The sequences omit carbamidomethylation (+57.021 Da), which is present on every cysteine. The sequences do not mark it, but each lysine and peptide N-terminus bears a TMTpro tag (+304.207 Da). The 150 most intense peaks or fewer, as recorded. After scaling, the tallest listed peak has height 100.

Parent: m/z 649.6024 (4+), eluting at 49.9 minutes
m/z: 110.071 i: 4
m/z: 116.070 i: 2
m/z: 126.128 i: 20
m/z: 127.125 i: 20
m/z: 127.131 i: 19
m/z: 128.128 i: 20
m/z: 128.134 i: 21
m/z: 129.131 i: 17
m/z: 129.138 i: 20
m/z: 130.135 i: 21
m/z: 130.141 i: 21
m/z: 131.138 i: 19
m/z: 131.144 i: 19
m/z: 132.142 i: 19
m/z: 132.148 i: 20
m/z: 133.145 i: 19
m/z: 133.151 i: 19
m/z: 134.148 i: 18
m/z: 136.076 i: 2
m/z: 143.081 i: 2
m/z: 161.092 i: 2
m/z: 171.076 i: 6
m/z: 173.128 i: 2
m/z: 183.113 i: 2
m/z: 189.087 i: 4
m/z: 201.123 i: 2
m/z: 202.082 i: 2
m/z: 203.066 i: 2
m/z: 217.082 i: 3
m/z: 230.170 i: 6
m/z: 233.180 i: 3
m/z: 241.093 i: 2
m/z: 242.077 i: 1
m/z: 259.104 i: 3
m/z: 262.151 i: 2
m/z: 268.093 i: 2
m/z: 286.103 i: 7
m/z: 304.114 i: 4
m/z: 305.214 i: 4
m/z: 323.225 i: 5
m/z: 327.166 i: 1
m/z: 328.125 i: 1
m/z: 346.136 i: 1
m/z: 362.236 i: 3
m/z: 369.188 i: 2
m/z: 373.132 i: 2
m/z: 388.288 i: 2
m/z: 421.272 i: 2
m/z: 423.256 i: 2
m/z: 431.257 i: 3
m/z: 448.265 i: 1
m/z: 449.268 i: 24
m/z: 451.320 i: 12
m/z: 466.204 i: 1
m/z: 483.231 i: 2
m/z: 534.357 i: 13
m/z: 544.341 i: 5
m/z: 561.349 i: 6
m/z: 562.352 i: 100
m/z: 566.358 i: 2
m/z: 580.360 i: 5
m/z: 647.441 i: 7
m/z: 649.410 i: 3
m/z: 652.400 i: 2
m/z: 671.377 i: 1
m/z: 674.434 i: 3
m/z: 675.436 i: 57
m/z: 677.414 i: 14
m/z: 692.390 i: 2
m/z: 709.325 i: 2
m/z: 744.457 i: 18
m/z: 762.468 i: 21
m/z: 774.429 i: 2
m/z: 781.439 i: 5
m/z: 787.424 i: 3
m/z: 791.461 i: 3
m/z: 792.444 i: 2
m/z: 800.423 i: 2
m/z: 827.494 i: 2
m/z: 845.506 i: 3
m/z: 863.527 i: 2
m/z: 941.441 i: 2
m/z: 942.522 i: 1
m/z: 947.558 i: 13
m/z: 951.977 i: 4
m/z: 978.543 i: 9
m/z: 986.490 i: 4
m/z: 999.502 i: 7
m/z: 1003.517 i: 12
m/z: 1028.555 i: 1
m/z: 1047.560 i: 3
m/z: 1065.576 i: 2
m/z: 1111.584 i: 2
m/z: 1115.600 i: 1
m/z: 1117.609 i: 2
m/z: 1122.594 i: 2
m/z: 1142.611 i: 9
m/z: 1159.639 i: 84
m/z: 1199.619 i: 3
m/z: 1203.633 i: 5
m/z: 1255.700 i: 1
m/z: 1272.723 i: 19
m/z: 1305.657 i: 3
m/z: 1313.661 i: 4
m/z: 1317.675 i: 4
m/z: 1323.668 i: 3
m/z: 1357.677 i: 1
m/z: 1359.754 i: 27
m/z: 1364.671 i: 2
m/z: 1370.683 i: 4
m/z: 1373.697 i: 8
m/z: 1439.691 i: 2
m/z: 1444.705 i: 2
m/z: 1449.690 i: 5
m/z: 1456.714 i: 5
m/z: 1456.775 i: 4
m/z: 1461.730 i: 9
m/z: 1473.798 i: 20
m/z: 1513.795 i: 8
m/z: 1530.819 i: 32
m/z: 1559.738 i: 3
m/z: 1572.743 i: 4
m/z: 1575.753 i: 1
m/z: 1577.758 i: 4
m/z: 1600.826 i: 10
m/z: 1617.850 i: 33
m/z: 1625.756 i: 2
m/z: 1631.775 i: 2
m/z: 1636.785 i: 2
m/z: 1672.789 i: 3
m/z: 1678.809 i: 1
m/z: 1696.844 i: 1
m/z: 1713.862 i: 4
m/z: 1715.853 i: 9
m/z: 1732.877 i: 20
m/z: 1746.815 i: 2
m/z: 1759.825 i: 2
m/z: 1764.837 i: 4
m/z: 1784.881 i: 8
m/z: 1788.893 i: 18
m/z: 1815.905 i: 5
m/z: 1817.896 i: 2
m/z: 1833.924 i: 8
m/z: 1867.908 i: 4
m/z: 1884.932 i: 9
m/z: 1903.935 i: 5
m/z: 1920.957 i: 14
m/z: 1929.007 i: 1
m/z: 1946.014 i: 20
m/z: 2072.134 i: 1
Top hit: GSLISTDSGNSLPDRNPEK
Match probability: 99%
Modified residues: only the fixed ones | Monoisotopic mass: 2594.3797 Da | Precursor error: +0.3 ppm | Explained intensity: 80% | Bond coverage: 17 of 18 | Protein match: Dedicator of cytokinesis 9 (Dock9, F1LSM8) | Residues: 1251-1269 | Species: Rattus norvegicus
Fragment ions:
ion	m/z
tag reporter	126.128
tag reporter	127.125
tag reporter	127.131
tag reporter	128.128
tag reporter	128.134
tag reporter	129.131
tag reporter	129.138
tag reporter	130.135
tag reporter	130.141
tag reporter	131.138
tag reporter	131.144
tag reporter	132.142
tag reporter	132.148
tag reporter	133.145
tag reporter	133.151
tag reporter	134.148
int(ST-28)	161.092
int(ST-18)	171.076
int(SL-28)	173.128
int(SL-18)	183.113
int(ST)	189.087
int(SL)	201.123
int(NS)	202.082
int(DS)	203.066
int(TD)	217.082
int(SGN-18)	241.093
int(SGN)	259.104
int(STD-18)	286.103
int(STD)	304.114
intact tag	305.214
int(SGNS)	346.136
b_1	362.236
int(PDR)	369.188
a_2	421.272
b_2-18	431.257
b_2	449.268
y_1	451.320
int(PDRN)	483.231
a_3	534.357
b_3-18	544.341
b_3	562.352
y_2	580.360
a_4	647.441
y_9-18^2+	671.377
b_4	675.436
y_3	677.414
int(PDRNPE)	709.325
b_5-18	744.457
b_5	762.468
y_4-17	774.429
y_4	791.461
y_12-18^2+	800.423
b_6-18	845.506
y_5	947.558
y_15-18^2+	951.977
b_7	978.543
b_8-18	1047.560
b_8	1065.576
b_9	1122.594
y_7-17	1142.611
y_7	1159.639
y_8-17	1255.700
y_8	1272.723
b_11-18	1305.657
b_11	1323.668
y_9	1359.754
y_10-17	1456.775
y_10	1473.798
y_11-17	1513.795
y_11	1530.819
y_12-17	1600.826
y_12	1617.850
y_13-17	1715.853
y_13	1732.877
y_14-18	1815.905
y_14	1833.924
y_15-17	1903.935
y_15	1920.957

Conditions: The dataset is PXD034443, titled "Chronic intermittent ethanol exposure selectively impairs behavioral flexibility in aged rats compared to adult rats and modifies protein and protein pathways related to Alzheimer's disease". In terms of species, the sample is from Rattus norvegicus. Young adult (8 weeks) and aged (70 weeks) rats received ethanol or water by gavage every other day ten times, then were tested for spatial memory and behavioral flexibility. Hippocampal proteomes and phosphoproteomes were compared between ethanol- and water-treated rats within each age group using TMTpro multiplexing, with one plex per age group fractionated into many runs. Experimental condition: material: hippocampus; time: young adult (8 weeks old at start); tmt mix: ethanol gavage and water gavage rats; fraction: 24. Peptides were produced with trypsin as the protease. The instrument in this experiment was Q Exactive HF.